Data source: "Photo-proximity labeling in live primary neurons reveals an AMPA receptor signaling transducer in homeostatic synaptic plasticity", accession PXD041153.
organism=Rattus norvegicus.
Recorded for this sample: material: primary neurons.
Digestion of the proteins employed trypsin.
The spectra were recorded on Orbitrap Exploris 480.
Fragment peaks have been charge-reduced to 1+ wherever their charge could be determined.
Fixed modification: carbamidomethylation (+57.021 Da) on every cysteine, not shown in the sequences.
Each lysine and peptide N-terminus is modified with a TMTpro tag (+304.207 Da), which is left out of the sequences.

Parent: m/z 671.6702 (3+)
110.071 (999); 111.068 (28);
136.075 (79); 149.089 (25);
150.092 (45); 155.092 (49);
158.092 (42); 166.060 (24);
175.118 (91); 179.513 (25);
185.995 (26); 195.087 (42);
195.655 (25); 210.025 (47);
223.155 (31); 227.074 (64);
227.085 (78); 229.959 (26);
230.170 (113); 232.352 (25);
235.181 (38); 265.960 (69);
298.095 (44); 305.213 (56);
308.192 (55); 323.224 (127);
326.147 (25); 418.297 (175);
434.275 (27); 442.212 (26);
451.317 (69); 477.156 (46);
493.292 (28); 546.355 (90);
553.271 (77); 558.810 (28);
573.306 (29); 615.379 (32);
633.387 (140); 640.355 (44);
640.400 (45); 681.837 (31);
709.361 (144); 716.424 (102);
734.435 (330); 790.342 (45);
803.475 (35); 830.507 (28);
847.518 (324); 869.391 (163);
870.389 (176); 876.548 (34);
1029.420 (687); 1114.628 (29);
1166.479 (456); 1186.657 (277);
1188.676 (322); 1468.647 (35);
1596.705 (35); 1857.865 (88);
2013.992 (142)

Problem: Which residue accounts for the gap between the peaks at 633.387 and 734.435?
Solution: Subtraction gives 101.048, which matches the residue mass of threonine (T) (101.048).

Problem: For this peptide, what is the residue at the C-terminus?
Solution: Arginine, written R.

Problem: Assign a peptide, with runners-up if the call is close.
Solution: IQSTLHCCGVTNYR, near certain

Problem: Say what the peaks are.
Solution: H immonium (110.071); Y immonium (136.075); y1-NH3+ (158.092); y1+ (175.118); int HC (298.095); whole tag (305.213); b1+ (418.297); int CCGV (477.156); b2+ (546.355); y4+ (553.271); b3-H2O+ (615.379); b3+ (633.387); y6+ (709.361); b4-H2O+ (716.424); b4+ (734.435); b5+ (847.518); y7+ (869.391); y7+ isotope (870.389); y8+ (1029.420); y9+ (1166.479)

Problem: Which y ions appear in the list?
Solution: y1, y4, y6, y7, y8 and y9.